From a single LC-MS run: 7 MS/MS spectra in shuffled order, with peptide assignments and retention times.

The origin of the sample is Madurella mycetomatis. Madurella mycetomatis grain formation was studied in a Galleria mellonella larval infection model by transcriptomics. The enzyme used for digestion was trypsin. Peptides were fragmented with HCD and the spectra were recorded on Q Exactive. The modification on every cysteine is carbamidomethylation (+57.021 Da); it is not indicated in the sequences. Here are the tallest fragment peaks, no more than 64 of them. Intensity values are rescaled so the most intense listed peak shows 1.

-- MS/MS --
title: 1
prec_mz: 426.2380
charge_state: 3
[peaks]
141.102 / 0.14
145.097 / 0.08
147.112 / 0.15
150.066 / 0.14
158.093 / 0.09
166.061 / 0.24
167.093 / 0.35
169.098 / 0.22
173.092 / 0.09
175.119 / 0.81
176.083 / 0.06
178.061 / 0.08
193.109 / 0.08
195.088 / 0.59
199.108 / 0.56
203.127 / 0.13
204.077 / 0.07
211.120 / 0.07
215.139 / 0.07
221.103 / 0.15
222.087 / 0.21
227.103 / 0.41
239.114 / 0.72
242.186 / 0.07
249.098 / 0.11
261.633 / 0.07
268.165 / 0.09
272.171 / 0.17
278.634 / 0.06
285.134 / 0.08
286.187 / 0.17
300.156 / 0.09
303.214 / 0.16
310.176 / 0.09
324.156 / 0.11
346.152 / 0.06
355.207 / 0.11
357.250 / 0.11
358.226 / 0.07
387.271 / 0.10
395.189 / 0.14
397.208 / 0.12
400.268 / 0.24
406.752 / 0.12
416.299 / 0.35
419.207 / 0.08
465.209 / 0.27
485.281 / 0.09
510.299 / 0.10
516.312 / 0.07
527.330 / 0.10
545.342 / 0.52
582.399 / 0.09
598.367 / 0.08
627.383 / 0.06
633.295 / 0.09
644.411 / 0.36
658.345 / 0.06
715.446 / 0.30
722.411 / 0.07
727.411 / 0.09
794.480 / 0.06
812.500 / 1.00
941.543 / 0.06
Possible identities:
  THPEPAVELKR (secure)
Matched peaks: y1 at 175.119 | y2 at 303.214 | y3 at 416.299 | y4 at 545.342 | y5 at 644.411 | y6 at 715.446 | y6^2 at 358.226 | y7 at 812.500 | y7^2 at 406.752 | y8 at 941.543 | b2 at 239.114 | b4 at 465.209 | b6 at 633.295 | y1-NH3 at 158.093 | y2-NH3 at 286.187 | y4-H2O at 527.330 | y5-NH3 at 627.383 | y7-H2O at 794.480 | b2-H2O at 221.103 | a2 at 211.120 | int(PA-CO) at 141.102 | int(PA) at 169.098 | int(PE-CO) at 199.108 | int(PE) at 227.103 | int(LK) at 242.186 | int(PAV) at 268.165 | int(AVE) at 300.156 | int(PEP) at 324.156 | int(PEPA) at 395.189 | int(EPAV) at 397.208
RT: 19.7 min

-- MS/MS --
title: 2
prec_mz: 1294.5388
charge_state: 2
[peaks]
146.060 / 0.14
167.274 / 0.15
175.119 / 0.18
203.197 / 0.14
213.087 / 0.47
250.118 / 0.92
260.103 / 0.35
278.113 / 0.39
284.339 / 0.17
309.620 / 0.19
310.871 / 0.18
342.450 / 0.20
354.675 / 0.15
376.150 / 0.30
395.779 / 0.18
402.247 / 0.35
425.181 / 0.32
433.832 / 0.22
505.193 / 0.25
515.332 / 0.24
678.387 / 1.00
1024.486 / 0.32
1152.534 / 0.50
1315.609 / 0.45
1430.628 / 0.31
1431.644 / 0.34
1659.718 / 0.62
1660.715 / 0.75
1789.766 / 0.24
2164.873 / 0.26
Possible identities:
  NYFPDYEGGDDYGAACDYILNR (secure)
Matched peaks: y1 at 175.119 | y3 at 402.247 | y4 at 515.332 | y5 at 678.387 | y8 at 1024.486 | y10 at 1152.534 | y11 at 1315.609 | y12 at 1430.628 | y15 at 1659.718 | b2 at 278.113 | b3 at 425.181 | b2-H2O at 260.103 | a2 at 250.118 | int(PD) at 213.087 | int(PDY) at 376.150 | int(PDYE) at 505.193 | y12 M+1 at 1431.644 | y15 M+1 at 1660.715
RT: 71.0 min

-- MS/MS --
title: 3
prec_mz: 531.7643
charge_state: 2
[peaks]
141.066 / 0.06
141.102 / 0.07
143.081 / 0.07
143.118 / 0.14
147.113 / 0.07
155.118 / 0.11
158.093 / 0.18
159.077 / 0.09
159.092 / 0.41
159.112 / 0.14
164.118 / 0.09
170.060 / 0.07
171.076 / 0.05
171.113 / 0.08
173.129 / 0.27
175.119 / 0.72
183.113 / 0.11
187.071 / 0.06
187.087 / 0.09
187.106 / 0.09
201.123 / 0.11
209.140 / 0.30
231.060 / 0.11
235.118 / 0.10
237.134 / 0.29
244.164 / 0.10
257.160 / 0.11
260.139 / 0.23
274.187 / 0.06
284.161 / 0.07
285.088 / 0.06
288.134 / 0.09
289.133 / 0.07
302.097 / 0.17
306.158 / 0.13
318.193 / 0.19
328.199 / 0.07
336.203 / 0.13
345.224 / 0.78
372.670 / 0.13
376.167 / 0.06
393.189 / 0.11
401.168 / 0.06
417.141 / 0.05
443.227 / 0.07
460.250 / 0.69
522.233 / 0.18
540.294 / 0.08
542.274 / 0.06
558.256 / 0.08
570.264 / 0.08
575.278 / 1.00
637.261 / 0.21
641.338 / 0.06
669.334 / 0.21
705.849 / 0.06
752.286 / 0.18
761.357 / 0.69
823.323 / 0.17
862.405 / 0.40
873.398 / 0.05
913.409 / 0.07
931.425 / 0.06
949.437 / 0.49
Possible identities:
  LSTWDDAVR (secure)
Matched peaks: y1 at 175.119 | y2 at 274.187 | y3 at 345.224 | y4 at 460.250 | y5 at 575.278 | y6 at 761.357 | y7 at 862.405 | y8 at 949.437 | b2 at 201.123 | y1-NH3 at 158.093 | y2-NH3 at 257.160 | y3-NH3 at 328.199 | y4-NH3 at 443.227 | y5-NH3 at 558.256 | y6-NH3^2 at 372.670 | y8-H2O at 931.425 | b2-H2O at 183.113 | b3-H2O at 284.161 | a2 at 173.129 | int(AV-CO) at 143.118 | int(DA-CO) at 159.077 | int(AV) at 171.113 | int(DA) at 187.071 | int(DD) at 231.060 | int(TW-CO) at 260.139 | int(TW) at 288.134 | int(DDA) at 302.097 | int(DDAV) at 401.168 | int(WDD) at 417.141 | immonium W at 159.092
Probable co-eluting peptide: HVVFGEVADDESMR [z=3] - b2 at 237.134 | y2 at 306.158 | b3 at 336.203 | y3 at 393.189 | y4 at 522.233 | b5 at 540.294 | y5 at 637.261 | b6 at 669.334 | y6 at 752.286 | y7 at 823.323
RT: 32.3 min

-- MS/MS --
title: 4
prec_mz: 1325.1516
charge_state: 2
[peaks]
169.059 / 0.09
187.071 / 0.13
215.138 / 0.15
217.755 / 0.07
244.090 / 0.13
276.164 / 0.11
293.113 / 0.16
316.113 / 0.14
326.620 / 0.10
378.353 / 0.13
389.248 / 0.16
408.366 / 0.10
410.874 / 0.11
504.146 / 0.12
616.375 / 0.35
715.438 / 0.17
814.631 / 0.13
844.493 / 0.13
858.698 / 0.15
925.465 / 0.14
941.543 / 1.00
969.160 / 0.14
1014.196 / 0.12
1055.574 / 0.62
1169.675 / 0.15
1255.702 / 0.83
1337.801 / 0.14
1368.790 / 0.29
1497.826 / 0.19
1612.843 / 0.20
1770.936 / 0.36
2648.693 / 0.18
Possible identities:
  ITYEGEGEGTDEISLNPEVNLLTR (secure)
Matched peaks: y2 at 276.164 | y3 at 389.248 | y5 at 616.375 | y6 at 715.438 | y7 at 844.493 | y8 at 941.543 | y9 at 1055.574 | y11 at 1255.702 | y12 at 1368.790 | y13 at 1497.826 | y14 at 1612.843 | y16 at 1770.936 | b2 at 215.138 | int(EG-H2O) at 169.059 | int(EG) at 187.071 | int(GEG) at 244.090 | int(YE) at 293.113 | int(EGE) at 316.113
RT: 72.5 min

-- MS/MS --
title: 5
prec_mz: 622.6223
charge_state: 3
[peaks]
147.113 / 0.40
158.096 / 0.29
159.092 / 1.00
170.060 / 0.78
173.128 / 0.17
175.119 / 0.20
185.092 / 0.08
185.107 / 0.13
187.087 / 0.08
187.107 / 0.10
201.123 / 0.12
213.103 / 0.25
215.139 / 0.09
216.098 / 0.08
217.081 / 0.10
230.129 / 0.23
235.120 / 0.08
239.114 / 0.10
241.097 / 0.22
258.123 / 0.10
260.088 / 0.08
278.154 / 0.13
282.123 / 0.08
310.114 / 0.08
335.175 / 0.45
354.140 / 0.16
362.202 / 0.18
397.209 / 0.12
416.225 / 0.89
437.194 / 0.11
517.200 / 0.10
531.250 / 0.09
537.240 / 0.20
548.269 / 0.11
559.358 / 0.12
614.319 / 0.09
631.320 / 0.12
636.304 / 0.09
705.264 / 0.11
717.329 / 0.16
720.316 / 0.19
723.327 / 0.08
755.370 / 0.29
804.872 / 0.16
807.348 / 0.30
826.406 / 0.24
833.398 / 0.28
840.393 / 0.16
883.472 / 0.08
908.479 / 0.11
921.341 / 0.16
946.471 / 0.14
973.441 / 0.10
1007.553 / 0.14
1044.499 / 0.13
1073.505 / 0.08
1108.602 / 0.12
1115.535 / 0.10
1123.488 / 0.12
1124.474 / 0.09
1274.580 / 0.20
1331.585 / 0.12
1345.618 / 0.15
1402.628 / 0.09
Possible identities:
  WASLERPGDMSVSDGMK (secure)
Matched peaks: y1 at 147.113 | y2 at 278.154 | y3 at 335.175 | y5 at 537.240 | y6 at 636.304 | y7 at 723.327 | y11 at 1123.488 | y15^2 at 804.872 | y16^2 at 840.393 | b2 at 258.123 | a2 at 230.129 | int(SDG) at 260.088 | immonium W at 159.092
Probable co-eluting peptide: MAPHPIADIISGDGESGAK [z=3] - y4 at 362.202 | b4 at 437.194 | y6 at 548.269 | y8 at 720.316 | y9 at 807.348 | b8 at 833.398
RT: 40.6 min

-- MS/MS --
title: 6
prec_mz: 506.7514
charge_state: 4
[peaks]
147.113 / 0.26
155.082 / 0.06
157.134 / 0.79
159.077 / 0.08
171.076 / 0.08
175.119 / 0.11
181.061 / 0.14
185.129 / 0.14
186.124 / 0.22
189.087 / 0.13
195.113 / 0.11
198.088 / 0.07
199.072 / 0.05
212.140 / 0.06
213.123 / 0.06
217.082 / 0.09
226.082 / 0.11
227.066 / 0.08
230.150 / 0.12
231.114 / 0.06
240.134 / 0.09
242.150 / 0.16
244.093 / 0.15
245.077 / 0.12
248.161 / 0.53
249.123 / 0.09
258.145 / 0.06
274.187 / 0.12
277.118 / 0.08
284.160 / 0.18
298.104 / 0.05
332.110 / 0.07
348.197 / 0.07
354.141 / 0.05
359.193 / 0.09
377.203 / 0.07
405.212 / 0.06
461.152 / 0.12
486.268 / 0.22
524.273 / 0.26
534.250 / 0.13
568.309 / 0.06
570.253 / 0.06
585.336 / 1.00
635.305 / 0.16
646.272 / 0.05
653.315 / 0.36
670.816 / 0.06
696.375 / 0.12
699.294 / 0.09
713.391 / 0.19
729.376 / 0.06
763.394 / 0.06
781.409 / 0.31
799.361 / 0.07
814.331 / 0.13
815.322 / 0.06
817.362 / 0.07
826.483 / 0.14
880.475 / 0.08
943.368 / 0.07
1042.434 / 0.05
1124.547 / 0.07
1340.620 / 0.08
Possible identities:
  ALQDAGKSEDEVKEFETK (secure)
Matched peaks: y1 at 147.113 | y2 at 248.161 | y3 at 377.203 | y4 at 524.273 | y5 at 653.315 | y6 at 781.409 | y7 at 880.475 | y9 at 1124.547 | y11 at 1340.620 | y11^2 at 670.816 | b2 at 185.129 | y2-H2O at 230.150 | y3-H2O at 359.193 | y5-H2O at 635.305 | y6-H2O at 763.394 | a2 at 157.134 | int(DAG) at 244.093 | int(SED) at 332.110 | int(KEF) at 405.212 | int(SEDE) at 461.152
RT: 25.6 min

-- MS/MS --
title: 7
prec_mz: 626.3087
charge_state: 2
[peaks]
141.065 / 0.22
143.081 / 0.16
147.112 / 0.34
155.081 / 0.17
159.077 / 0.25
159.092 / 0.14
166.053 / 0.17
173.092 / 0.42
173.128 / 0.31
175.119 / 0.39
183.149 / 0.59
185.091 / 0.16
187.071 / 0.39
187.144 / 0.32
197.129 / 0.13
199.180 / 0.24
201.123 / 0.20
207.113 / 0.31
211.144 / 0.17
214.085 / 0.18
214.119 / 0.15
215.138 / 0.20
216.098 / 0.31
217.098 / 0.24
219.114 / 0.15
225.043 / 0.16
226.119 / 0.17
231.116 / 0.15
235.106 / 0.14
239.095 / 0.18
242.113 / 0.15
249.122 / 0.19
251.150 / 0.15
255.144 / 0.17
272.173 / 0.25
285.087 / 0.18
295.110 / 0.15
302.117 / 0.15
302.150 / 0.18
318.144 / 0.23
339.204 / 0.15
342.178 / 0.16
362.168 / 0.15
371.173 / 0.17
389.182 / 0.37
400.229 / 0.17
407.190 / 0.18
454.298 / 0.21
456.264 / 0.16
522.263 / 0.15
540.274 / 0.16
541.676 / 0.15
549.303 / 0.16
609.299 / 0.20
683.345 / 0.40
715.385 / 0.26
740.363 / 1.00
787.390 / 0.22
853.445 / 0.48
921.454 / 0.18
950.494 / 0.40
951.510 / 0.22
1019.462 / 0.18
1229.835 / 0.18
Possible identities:
  WDPLGPGEQPR (secure)
Matched peaks: y1 at 175.119 | y2 at 272.173 | y3 at 400.229 | y6 at 683.345 | y6^2 at 342.178 | y7 at 740.363 | y8 at 853.445 | y9 at 950.494 | b2 at 302.117 | y2-NH3 at 255.144 | y7-NH3^2 at 362.168 | a3 at 371.173 | immonium W at 159.092
RT: 39.3 min